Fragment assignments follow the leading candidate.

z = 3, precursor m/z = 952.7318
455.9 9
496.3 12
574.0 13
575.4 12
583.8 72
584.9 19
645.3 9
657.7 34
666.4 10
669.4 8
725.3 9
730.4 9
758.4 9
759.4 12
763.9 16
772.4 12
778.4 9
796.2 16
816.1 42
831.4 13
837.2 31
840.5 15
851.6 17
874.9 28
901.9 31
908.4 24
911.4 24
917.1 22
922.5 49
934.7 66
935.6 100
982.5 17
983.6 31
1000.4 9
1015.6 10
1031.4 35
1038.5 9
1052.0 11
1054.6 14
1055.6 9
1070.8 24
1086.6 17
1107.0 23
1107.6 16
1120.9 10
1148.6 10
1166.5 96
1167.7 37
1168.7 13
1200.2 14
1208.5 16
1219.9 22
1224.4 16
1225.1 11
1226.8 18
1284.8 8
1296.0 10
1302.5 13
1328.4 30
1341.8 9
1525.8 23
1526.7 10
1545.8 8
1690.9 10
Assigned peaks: 496.3 (y4), 725.3 (y6), 840.5 (y7), 911.4 (y8), 982.5 (y9), 1166.5 (y11), 583.8 (y11++), 657.7 (y12++), 758.4 (y14++), 816.1 (y15++), 851.6 (y16++), 901.9 (y17++), 645.3 (b7), 1054.6 (b10), 1226.8 (b12), 772.4 (b15++), 1690.9 (b16), 1224.4 (b24++), 1148.6 (y11-H2O), 1208.5 (b12-H2O), 837.2 (b16-H2O++), 1341.8 (b26++ or b13), 1055.6 (b10 isotope)
Best match: NAASDSVFDFTADDSFPSAADNDSSFR
Match probability: 0.90
Runners-up: none close
Modified residues: none
Cleavages seen: 13 of 26
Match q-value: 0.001
Order not shown by the fragments: N1-V7, F8-F10, D14-S15, P17-S18, N22-D23, S25-R27

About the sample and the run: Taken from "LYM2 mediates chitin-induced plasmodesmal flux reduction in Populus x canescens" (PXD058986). Material from Populus tremula x Populus alba was analysed. Conditions of this sample: strain: INRA 717-1B4; material: leaf; extract: chitin bead affinity pull-down, SDS-PAGE gel slice in-gel tryptic digest. Protease for the digest: trypsin. The instrument was LTQ Orbitrap Velos. Fragment m/z values are accurate only to about 0.5.